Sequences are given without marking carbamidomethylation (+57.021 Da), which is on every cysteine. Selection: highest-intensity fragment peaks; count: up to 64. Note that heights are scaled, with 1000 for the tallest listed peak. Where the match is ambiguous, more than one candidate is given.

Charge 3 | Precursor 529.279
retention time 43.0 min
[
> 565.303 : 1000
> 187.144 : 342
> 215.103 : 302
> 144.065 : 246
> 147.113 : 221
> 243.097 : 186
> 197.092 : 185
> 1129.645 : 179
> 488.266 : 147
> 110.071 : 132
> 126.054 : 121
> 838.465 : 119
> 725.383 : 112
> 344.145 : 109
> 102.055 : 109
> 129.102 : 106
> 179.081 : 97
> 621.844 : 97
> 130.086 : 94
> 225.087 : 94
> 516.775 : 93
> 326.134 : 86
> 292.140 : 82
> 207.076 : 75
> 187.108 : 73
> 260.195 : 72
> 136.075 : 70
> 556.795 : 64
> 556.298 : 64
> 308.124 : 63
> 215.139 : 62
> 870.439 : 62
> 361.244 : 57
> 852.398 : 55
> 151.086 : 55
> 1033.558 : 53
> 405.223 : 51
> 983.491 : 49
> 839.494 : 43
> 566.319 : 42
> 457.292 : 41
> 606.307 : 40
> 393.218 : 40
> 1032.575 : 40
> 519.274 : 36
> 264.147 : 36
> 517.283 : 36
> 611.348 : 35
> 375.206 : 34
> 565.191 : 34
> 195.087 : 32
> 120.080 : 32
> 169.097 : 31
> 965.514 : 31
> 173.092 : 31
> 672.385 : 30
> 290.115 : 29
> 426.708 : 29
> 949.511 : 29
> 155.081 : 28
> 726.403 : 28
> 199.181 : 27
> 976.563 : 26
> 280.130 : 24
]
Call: [Acetyl]-EATIPGHLNSYTIK
Estimated probability: 99%
Matched intensity: 70%
Protein's organism: Homo sapiens
Neutral mass: 1584.815 Da
Residues the ladder does not order: E1-A2, N9-Y11
Interpreted peaks: imm(E) = 102.055; imm(H) = 110.071; y1-H2O+ = 129.102; y1-NH3+ = 130.086; imm(Y) = 136.075; a1+ = 144.065; y1+ = 147.113; int PG = 155.081; int AT = 173.092; int TI-CO = 187.144; int GH = 195.087; a2+ = 215.103; int TI = 215.139; b2-H2O+ = 225.087; b2+ = 243.097; y2+ = 260.195; int PGH = 292.140; b3-H2O+ = 326.134; b3+ = 344.145; y3+ = 361.244; int IPGH = 405.223; y8++ = 488.266; y9++ = 516.775; y10-H2O++ = 556.298; y10-NH3++ = 556.795; y10++ = 565.303; y11++ = 621.844; y6+ = 725.383; y7+ = 838.465

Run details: The biological material was derived from Homo sapiens. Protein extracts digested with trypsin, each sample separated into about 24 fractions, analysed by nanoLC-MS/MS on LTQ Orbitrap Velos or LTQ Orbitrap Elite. Digest: trypsin. MS/MS fragmentation: HCD.